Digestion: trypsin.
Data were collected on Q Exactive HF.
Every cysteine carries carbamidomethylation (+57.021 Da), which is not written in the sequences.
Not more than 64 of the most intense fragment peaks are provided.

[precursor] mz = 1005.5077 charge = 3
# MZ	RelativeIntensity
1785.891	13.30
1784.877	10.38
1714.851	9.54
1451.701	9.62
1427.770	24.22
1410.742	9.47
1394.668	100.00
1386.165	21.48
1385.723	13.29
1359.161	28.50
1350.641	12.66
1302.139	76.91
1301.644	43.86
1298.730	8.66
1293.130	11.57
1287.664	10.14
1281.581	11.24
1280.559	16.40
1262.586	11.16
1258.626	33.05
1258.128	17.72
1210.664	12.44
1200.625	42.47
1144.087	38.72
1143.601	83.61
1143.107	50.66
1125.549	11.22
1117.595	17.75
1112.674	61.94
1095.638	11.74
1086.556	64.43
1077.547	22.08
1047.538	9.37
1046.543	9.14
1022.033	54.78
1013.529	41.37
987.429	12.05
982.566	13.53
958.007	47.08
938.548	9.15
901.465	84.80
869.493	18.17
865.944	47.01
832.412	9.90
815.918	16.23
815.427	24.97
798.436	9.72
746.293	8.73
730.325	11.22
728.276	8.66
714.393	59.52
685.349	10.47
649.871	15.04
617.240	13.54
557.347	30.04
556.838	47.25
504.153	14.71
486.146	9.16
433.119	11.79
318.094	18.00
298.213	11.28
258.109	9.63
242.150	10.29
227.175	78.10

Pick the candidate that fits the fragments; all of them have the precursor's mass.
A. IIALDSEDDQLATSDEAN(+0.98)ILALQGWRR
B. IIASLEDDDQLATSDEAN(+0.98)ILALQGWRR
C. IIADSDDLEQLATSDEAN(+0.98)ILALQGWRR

C (IIADSDDLEQLATSDEAN(+0.98)ILALQGWRR).

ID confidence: secure
Fragment assignments: 227.175 = b2, 242.150 = internal QL, 258.109 = internal EQ, 298.213 = b3, 318.094 = internal DSD, 433.119 = internal DSDD, 556.838 = y9++, 649.871 = y11++, 685.349 = y5-NH3, 714.393 = y12++, 730.325 = b7, 798.436 = y6-NH3, 815.427 = y14++, 865.944 = y15++, 901.465 = y16++, 958.007 = y17++, 982.566 = y8-NH3, 1013.529 = y18-NH3++, 1022.033 = y18++, 1077.547 = y19-H2O++, 1086.556 = y19++, 1095.638 = y9-NH3, 1112.674 = y9, 1143.107 = y20++, 1143.601 = y20++ isotope, 1200.625 = y21++, 1210.664 = y10-NH3, 1258.128 = y22++, 1258.626 = y22++ isotope, 1293.130 = y23-NH3++, 1298.730 = y11, 1301.644 = y23++, 1302.139 = y23++ isotope, 1350.641 = y24-NH3++, 1359.161 = y24++, 1386.165 = y25-NH3++, 1394.668 = y25++, 1410.742 = y12-NH3, 1427.770 = y12, 1784.877 = y16-NH3, 1785.891 = y16-NH3 isotope